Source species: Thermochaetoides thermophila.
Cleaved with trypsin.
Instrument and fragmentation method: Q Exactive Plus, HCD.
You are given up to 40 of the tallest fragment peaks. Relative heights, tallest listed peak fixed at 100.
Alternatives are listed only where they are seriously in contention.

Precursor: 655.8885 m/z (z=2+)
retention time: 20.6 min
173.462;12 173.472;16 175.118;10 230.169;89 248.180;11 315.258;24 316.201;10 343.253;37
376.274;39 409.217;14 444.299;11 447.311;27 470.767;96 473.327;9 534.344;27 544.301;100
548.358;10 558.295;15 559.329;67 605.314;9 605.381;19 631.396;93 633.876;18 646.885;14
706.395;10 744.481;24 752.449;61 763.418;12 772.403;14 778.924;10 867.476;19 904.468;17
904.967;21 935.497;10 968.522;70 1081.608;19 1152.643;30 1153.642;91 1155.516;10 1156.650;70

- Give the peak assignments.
  y(1) = 376.274 | y(2) = 447.311 | y(3) = 548.358 | y(4) = 605.381 | y(5) = 752.449 | y(6) = 867.476 | y(7) = 968.522 | b(1) = 343.253 | b(2) = 444.299 | b(3) = 559.329 | b(4) = 706.395 | b(5) = 763.418 | b(7) = 935.497 | a(1) = 315.258 | precursor-H2O++ = 646.885 | cleaved tag = 230.169

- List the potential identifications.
  [TMT6plex]-ITDFGTAK[TMT6plex] 0.99

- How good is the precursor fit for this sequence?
  The error is -1.8 ppm relative to the theoretical m/z of 655.8896.

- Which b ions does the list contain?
  b1, b2, b3, b4, b5 and b7.